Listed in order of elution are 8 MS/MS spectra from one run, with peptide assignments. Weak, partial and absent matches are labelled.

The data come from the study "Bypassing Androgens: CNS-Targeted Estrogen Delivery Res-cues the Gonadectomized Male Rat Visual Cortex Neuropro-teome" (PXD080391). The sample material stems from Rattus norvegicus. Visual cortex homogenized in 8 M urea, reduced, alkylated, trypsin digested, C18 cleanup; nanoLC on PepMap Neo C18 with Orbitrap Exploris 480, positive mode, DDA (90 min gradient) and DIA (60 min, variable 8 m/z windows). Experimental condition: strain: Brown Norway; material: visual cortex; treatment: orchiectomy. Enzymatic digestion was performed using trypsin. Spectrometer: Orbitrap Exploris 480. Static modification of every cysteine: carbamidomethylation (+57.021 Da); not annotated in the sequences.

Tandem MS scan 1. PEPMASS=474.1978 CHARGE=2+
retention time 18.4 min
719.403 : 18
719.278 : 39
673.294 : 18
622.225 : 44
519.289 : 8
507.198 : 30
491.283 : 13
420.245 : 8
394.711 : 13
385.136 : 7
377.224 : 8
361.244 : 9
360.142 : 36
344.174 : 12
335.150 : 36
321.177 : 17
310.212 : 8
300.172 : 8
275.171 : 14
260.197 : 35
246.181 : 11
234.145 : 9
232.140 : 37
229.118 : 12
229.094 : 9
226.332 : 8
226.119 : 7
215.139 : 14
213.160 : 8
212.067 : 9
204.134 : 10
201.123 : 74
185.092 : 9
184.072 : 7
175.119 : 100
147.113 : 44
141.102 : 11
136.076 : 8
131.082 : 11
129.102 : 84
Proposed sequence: EVPDGDCR
Estimated confidence: near certain
PTMs: only the fixed ones | Backbone bonds with an ion: 5 of 7 | Species: Rattus norvegicus
Peaks accounted for:
y(1)+ +R: 175.119
y(2)+ +C: 335.150
y(4)+ +GD: 507.198
y(5)+ +D: 622.225
y(6)+ +P: 719.278
y(6)++: 360.142
b(2)+ +EV: 229.118
a(2)+: 201.123
int. PDGD: 385.136

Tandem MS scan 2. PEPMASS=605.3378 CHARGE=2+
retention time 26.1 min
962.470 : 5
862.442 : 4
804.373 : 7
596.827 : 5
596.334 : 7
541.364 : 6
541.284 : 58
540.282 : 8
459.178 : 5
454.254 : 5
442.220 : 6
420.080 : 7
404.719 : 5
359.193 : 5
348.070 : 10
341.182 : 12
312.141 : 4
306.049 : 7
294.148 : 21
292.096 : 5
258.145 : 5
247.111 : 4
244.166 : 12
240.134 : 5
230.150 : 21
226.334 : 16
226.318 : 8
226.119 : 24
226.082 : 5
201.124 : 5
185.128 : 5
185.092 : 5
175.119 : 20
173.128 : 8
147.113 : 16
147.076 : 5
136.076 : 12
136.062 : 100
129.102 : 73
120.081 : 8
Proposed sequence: ISRLEEHLGR
Estimated confidence: toss-up
Peaks accounted for:
y(1)+ +R: 175.119
b(2)+ +IS: 201.124
y(9)-NH3++: 540.282
a(2)+: 173.128
p-H2O++: 596.334
p-NH3++: 596.827

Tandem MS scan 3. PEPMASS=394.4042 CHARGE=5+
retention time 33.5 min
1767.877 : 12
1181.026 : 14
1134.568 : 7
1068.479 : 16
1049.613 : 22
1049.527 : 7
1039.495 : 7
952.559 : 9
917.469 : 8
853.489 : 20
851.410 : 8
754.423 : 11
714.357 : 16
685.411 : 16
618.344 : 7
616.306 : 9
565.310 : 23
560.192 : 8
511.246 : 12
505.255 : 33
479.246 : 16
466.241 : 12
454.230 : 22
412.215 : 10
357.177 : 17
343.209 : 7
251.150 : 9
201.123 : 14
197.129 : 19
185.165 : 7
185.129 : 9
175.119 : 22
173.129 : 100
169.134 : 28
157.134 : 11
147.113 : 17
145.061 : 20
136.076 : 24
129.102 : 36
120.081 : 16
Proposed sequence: SLPDRTPFHTSLHSGTSK
Estimated confidence: very likely
PTMs: none | Backbone bonds with an ion: 5 of 17
Peaks accounted for:
y(1)+ +K: 147.113
y(5)+: 479.246
y(6)+ +H: 616.306
y(9)+ +TSL: 917.469
y(16)+: 1767.877
b(2)+ +SL: 201.123
y(1)-H2O+: 129.102
b(10)-H2O+: 1134.568
a(2)+: 173.129
int. PDRTPF: 714.357
F immonium: 120.081
Another precursor seems to contribute: LAGDPAPVVNDIHKK, charge 4, m/z 394.22; its peaks: b(2)+ 185.129, b(4)+ 357.177, b(5)+ 454.230, y(6)+ 754.423, y(7)+ 853.489, y(8)+ 952.559, b(11)+ 1049.527, y(9)+ 1049.613

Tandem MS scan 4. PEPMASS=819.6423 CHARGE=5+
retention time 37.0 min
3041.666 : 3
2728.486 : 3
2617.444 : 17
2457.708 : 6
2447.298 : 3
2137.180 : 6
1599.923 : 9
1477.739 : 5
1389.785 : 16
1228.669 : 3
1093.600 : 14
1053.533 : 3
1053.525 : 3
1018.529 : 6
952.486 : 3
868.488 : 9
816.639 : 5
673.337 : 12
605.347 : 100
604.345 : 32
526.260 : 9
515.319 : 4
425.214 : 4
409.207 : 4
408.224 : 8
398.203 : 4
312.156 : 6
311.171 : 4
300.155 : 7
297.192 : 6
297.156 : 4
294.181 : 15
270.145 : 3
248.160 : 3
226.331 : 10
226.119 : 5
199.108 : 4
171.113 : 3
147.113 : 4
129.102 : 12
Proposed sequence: TPAQQSGPGKTPAQQPGPTKPSPQQPIPAKPQPQQPVATK
Estimated confidence: very likely
PTMs: none | Backbone bonds with an ion: 15 of 39 | Species: Rattus norvegicus
Peaks accounted for:
y(1)+ +K: 147.113
y(2)+ +T: 248.160
y(5)+ +PVA: 515.319
y(8)+ +PQQ: 868.488
y(10)+ +PQ: 1093.600
y(13)+ +PAK: 1389.785
y(15)+ +PI: 1599.923
y(20)+: 2137.180
y(25)+: 2617.444
y(29)+: 3041.666
b(2)+ +TP: 199.108
b(3)+ +A: 270.145
b(4)+ +Q: 398.203
b(5)+ +Q: 526.260
b(10)+: 952.486
b(11)+ +T: 1053.533
b(15)+: 1477.739
y(1)-H2O+: 129.102
y(26)-NH3+: 2728.486
a(2)+: 171.113
int. PAQ: 297.156
int. PAK: 297.192
int. PAQQ: 425.214

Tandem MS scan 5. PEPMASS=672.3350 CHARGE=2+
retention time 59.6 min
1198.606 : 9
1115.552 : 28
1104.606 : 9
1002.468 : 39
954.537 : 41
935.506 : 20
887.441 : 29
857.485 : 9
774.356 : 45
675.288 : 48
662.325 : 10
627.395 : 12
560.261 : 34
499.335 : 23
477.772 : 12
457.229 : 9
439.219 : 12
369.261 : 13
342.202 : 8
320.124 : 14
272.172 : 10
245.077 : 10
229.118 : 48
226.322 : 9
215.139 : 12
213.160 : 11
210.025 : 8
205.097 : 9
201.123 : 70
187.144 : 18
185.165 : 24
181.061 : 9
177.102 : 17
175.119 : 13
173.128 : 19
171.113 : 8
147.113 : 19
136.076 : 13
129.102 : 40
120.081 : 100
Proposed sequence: EVLDLVDQCPR
Estimated confidence: near certain
PTMs: only the fixed ones | Backbone bonds with an ion: 8 of 10 | Species: Rattus norvegicus
Peaks accounted for:
y(1)+ +R: 175.119
y(2)+ +P: 272.172
y(4)+ +QC: 560.261
y(5)+ +D: 675.288
y(6)+ +V: 774.356
y(7)+ +L: 887.441
y(8)+ +D: 1002.468
y(9)+ +L: 1115.552
b(2)+ +EV: 229.118
b(3)+ +L: 342.202
b(4)+ +D: 457.229
b(4)-H2O+: 439.219
a(2)+: 201.123
Another precursor seems to contribute: VLRPPGGGSNFSLGFDEPTEQPVRK, charge 4, m/z 671.85; its peaks: y(1)+ 147.113, b(2)+ 213.160, b(3)+ 369.261, y(4)+ 499.335, y(5)+ 627.395, y(7)+ 857.485, b(10)+ 935.506, y(8)+ 954.537, y(10)+ 1198.606

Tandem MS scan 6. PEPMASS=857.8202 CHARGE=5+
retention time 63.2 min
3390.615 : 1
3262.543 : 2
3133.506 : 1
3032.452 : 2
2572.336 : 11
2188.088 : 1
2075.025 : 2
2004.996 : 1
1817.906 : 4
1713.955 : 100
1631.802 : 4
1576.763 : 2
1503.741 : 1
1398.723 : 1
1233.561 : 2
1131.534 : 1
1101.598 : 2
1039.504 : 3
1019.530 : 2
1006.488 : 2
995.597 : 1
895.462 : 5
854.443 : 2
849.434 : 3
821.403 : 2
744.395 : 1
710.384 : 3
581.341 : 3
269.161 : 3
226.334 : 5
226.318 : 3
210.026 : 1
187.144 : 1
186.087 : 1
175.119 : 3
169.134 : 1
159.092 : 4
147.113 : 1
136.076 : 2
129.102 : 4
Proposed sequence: LANTQRPTHIHESFGQWAITHRDDGYTEQGQEALQHL
Estimated confidence: very likely
PTMs: none | Backbone bonds with an ion: 12 of 36 | Species: Rattus norvegicus
Peaks accounted for:
y(2)+ +HL: 269.161
y(5)+ +ALQ: 581.341
y(6)+ +E: 710.384
y(8)+ +GQ: 895.462
b(9)+: 1019.530
b(12)+ +IHE: 1398.723
b(16)+: 1817.906
b(18)+ +WA: 2075.025
b(19)+ +I: 2188.088
b(26)+: 3032.452
b(27)+ +T: 3133.506
b(28)+ +E: 3262.543
b(29)+ +Q: 3390.615
y(9)-NH3+: 1006.488
Y immonium: 136.076
W immonium: 159.092

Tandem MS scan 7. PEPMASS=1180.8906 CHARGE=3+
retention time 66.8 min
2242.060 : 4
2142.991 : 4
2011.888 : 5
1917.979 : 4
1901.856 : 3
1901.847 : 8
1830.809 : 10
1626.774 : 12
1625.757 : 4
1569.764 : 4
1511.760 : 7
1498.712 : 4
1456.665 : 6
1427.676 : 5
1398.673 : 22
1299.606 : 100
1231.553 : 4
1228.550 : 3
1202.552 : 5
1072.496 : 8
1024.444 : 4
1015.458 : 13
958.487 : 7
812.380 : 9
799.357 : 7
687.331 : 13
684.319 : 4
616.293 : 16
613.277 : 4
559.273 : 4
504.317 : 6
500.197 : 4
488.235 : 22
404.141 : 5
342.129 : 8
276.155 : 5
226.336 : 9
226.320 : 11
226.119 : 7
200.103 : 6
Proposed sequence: SSDNPQGLSEGRVESSAEAQIVPEDSALAGAPDEK
Estimated confidence: very likely
PTMs: none | Backbone bonds with an ion: 16 of 34 | Species: Rattus norvegicus
Peaks accounted for:
y(2)+ +EK: 276.155
y(4)+ +PD: 488.235
y(5)+ +A: 559.273
y(6)+ +G: 616.293
y(7)+ +A: 687.331
y(10)+ +SAL: 958.487
y(12)+ +ED: 1202.552
y(13)+ +P: 1299.606
y(14)+ +V: 1398.673
y(15)+ +I: 1511.760
b(4)+: 404.141
b(8)+: 799.357
b(12)+: 1228.550
b(14)+ +VE: 1456.665
b(18)+: 1830.809
b(19)+ +A: 1901.847
b(20)++ +Q: 1015.458
b(21)+ +I: 2142.991
b(22)+ +V: 2242.060
b(28)++: 1427.676
b(20)-H2O+: 2011.888
int. AQ: 200.103
int. PQ: 226.119
int. PED: 342.129
int. PEDSA: 500.197

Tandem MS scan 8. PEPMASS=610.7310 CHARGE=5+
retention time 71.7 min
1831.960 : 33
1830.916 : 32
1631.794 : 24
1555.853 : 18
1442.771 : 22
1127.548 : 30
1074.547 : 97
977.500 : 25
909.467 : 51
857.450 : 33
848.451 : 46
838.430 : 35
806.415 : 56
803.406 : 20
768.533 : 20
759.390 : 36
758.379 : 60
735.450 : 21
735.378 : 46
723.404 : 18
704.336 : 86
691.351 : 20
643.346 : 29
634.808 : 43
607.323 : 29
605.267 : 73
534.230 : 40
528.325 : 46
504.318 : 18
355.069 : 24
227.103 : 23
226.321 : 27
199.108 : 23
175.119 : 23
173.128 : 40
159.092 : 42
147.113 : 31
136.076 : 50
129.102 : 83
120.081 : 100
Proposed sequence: FRGHLDNISNNLLIGAINIENGKANSVR
Estimated confidence: toss-up
Peaks accounted for:
y(1)+ +R: 175.119
y(14)+: 1442.771
y(15)+ +I: 1555.853
b(11)++: 634.808
b(12)++ +L: 691.351
p-NH3^5: 607.323
F immonium: 120.081